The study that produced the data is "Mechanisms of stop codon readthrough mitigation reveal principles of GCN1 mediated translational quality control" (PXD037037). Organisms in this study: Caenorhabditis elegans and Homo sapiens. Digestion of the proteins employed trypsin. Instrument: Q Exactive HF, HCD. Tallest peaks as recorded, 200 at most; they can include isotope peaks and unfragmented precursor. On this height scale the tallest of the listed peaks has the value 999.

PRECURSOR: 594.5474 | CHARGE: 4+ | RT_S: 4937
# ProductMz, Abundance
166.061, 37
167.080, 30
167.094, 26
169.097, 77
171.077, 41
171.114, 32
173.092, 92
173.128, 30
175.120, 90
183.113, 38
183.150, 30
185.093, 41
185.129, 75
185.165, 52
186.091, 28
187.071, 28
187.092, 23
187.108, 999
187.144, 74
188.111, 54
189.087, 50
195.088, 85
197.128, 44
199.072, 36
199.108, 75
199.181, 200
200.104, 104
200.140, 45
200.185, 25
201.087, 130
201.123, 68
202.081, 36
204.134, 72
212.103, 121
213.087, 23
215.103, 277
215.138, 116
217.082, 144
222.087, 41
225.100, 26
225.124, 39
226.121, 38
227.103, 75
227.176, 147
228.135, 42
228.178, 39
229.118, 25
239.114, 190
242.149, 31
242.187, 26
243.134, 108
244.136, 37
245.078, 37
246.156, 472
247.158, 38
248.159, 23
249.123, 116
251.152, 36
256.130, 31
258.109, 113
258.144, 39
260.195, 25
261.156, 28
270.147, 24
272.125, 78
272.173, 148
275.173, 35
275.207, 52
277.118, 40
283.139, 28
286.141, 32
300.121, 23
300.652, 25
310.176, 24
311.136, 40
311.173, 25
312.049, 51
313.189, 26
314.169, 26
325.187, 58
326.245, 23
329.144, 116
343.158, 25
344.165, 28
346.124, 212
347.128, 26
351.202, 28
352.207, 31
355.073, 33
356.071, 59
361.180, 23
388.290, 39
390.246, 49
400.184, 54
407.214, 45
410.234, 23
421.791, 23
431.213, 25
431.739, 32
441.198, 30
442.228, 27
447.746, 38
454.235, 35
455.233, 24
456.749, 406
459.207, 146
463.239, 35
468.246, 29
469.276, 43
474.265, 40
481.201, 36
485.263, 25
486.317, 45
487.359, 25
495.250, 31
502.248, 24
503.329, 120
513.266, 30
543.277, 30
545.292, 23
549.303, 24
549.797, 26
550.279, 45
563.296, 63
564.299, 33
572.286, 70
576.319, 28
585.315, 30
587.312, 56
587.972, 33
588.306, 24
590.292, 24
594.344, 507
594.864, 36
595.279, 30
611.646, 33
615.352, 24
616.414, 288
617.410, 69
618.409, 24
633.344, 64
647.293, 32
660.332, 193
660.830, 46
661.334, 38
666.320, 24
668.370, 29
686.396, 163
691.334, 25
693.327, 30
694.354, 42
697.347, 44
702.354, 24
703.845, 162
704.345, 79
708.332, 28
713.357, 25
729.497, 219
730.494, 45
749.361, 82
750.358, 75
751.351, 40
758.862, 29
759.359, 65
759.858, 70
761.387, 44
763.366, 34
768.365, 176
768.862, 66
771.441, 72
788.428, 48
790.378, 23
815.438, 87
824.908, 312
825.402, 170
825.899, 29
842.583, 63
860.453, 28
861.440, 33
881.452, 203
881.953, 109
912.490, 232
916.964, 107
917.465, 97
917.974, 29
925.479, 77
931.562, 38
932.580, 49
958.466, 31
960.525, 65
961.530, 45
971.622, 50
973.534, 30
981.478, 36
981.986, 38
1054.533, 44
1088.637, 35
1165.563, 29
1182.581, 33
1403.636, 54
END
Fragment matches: y1 +R 175.120 | y2 +A 246.156 | y3 +D 361.180 | y4 +I 474.265 | y6 +GE 660.332 | y7 +K 788.428 | y8 +H 925.479 | y8++ 463.239 | y9 +E 1054.533 | y10 +Q 1182.581 | y12++ +SH 703.845 | y13++ +E 768.365 | y14++ +L 824.908 | y14+++ 550.279 | y15++ +L 881.452 | y15+++ 587.972 | y16++ +A 916.964 | y16+++ 611.646 | y17++ +E 981.478 | y19+++ +GA 697.347 | b2 +DV 215.103 | b3 +A 286.141 | b4 +G 343.158 | y8-H2O++ 454.235 | y10-NH3 1165.563 | y13-H2O++ 759.359 | y13-NH3++ 759.858 | a2 187.108 | a3 258.144 | parent-NH3++++ 590.292 | int AGA 200.104 | int VAG 228.135 | int GAE 258.109 | int AEA 272.125 | int EAL 314.169 | int AGAE 329.144 | a2 isotope 188.111 | y2 isotope 247.158 | y15+++ isotope 588.306 | y6 isotope 661.334 | y12++ isotope 704.345 | y13++ isotope 768.862 | y14++ isotope 825.402 | y14++ 2nd isotope 825.899 | y15++ isotope 881.953 | y16++ isotope 917.465 | y16++ 2nd isotope 917.974 | y17++ isotope 981.986
Match: DVAGAEALLESHQEHKGEIDAR [high, 99%]
PTMs: none
Theoretical neutral mass: 2374.1513 Da
Error: +3.9 ppm
Cleavages seen: 18 of 21
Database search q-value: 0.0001
Protein: Spectrin alpha chain (spc-1, Q21408)
Location: 409-430
Organism: Caenorhabditis elegans
Order taken from the database: D1-V2, S11-H12, G17-E18
Likely interfering peptide: TDELIILSRK (2+, m/z 594.36): b2 217.082 | b3 346.124 | y3 390.246 | b4 459.207 | y4 503.329 | y5 616.414 | y6 729.497 | y7 842.583 | y8 971.622